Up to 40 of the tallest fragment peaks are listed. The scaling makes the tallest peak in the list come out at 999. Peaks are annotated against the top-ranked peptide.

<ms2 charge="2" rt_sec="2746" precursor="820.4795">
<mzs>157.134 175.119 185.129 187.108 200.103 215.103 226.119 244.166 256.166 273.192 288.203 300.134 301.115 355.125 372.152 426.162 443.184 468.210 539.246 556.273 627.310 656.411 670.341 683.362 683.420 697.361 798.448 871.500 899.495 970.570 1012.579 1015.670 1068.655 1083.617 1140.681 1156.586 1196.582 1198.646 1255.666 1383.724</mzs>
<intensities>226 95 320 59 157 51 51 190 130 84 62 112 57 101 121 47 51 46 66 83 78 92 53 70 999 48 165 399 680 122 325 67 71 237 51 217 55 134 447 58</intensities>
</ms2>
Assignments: 244.17 is y2 +PK, 1015.67 is y9, 656.41 is y12^2 +PQA, 215.10 is b2 +DV, 187.11 is a2
Match: DVNPQAPVHVLLIPK
Confidence: good
Next best: none
Molecular formula: C76H126N20O20; Calculated mass: 1638.9457 Da; Precursor error: -0.8 ppm; Matched intensity: 7%; Backbone bonds with an ion: 4 of 14; Source protein: Uncharacterized HIT-like protein slr1234 (slr1234, P73481); Location: 31-45; Organism: Synechocystis sp.; Observed mass: 1638.944 Da

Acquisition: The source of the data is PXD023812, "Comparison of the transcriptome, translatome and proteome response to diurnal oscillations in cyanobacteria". Origin (species): Synechocystis sp. PCC 6803 substr. GT-I. Experimental condition: strain: PCC 6803 substrain GT-I; material: cells; medium: BG-11; setting: turbidostat photobioreactor, artificial day-night light regime, 7% CO2. Digestion of the proteins employed trypsin. MS2 spectra: HCD, acquired on Q Exactive HF.